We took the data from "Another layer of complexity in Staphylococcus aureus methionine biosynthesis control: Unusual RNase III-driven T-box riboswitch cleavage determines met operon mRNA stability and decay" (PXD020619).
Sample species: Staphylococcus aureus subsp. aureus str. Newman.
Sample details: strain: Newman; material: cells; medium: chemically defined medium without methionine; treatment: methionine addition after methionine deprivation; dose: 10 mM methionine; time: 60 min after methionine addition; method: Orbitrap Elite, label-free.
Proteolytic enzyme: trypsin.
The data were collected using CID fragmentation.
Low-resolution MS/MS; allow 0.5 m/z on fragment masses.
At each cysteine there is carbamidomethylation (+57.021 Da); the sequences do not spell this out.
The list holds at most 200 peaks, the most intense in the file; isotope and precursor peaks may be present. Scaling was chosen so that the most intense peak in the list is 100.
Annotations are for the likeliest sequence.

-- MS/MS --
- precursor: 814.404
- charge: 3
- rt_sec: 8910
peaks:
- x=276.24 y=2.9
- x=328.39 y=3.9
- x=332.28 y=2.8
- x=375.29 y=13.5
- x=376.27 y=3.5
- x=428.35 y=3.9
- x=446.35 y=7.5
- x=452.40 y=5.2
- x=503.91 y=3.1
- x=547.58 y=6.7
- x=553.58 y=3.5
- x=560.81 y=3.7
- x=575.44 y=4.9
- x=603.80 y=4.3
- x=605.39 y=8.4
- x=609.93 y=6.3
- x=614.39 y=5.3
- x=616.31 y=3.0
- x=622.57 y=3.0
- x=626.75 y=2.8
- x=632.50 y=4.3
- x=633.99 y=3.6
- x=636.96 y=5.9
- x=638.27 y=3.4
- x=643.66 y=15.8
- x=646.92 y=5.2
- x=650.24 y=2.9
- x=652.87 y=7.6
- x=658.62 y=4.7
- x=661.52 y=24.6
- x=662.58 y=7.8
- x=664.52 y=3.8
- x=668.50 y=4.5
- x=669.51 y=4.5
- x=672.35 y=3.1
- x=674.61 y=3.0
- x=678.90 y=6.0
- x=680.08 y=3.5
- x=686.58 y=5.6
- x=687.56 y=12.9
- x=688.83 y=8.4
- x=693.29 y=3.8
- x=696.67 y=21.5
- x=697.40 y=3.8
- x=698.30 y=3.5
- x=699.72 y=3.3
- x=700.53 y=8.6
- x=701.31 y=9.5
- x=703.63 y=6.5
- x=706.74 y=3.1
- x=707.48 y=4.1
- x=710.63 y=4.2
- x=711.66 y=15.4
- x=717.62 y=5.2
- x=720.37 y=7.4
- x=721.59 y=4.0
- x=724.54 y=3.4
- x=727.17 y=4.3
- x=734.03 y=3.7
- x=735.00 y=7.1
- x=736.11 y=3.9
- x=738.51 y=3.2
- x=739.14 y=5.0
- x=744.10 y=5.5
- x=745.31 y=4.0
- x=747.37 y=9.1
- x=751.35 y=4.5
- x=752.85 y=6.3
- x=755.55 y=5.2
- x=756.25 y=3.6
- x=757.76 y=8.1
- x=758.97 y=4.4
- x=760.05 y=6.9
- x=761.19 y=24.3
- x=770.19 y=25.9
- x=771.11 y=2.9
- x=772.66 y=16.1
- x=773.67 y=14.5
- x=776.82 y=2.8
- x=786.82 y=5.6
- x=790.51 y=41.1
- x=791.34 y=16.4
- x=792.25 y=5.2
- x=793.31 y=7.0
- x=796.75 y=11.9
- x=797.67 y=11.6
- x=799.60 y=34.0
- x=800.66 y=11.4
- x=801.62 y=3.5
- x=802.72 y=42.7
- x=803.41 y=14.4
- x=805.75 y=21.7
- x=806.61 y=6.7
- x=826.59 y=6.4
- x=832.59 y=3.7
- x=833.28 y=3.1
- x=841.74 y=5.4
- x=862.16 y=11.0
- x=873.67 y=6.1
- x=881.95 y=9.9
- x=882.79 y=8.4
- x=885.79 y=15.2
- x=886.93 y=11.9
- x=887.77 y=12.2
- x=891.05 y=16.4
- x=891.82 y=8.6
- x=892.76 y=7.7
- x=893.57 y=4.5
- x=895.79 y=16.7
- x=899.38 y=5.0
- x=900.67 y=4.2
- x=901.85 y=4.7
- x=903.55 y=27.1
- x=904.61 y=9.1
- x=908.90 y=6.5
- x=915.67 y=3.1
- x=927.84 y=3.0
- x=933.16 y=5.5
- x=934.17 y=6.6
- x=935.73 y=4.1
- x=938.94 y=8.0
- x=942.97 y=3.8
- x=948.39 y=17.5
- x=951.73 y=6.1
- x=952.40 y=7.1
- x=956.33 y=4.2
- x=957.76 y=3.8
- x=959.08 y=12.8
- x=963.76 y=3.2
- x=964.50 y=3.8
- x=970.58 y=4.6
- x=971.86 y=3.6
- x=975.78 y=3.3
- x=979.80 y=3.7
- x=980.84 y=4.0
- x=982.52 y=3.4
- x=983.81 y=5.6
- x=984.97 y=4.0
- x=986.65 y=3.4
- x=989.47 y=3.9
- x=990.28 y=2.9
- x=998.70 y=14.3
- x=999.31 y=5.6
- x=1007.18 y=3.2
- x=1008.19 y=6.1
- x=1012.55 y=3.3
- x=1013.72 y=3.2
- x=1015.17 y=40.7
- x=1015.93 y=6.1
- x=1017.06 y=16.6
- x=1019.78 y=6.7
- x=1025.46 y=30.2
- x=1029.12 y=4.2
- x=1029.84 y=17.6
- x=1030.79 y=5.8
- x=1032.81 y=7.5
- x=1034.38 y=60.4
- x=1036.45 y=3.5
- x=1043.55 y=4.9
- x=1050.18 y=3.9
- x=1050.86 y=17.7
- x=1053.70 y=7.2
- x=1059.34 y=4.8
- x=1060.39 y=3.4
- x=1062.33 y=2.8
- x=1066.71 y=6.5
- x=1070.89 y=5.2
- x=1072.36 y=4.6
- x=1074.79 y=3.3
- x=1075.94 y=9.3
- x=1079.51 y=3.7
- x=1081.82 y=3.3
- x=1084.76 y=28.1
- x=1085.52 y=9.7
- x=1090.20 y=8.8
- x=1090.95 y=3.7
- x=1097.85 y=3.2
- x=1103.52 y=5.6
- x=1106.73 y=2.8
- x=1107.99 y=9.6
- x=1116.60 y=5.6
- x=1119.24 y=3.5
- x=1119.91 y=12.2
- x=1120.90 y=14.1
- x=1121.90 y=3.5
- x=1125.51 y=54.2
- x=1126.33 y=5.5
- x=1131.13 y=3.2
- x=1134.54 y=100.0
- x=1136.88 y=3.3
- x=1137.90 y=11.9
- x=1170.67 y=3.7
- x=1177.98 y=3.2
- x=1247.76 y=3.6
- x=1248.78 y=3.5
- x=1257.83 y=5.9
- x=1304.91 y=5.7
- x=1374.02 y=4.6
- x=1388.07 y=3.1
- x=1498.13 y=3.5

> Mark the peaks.
375.29 -> y3 +TVR, 446.35 -> y4 +A, 661.52 -> y6 +NT, 790.51 -> y7 +E, 903.55 -> y8 +L, 1050.86 -> y9 +F, 1137.90 -> y10 +S, 700.53 -> b6, 799.60 -> b7 +V, 900.67 -> b8 +T, 696.67 -> b12²⁺, 770.19 -> b13²⁺ +F, 891.05 -> b15²⁺ +LE, 948.39 -> b16²⁺ +N, 998.70 -> b17²⁺ +T, 1034.38 -> b18²⁺ +A, 1084.76 -> b19²⁺ +T, 1134.54 -> b20²⁺ +V, 687.56 -> b12-H2O²⁺, 761.19 -> b13-H2O²⁺, 1025.46 -> b18-H2O²⁺, 1125.51 -> b20-H2O²⁺, 376.27 -> y3 iso1, 662.58 -> y6 iso1, 791.34 -> y7 iso1, 800.66 -> b7 iso1, 904.61 -> y8 iso1

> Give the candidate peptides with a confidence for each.
- DERDALVTEFQSFLENTATVR (prob. 0.99)

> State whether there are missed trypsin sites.
The peptide has 1, after R3.

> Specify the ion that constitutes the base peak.
The peak at m/z 1134.54 is b20²⁺: the first 20 residues (DERDALVTEFQSFLENTATV), charge 2+.

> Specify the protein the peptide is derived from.
Coproheme decarboxylase (chdC, A6QEP0), residues 31 to 51.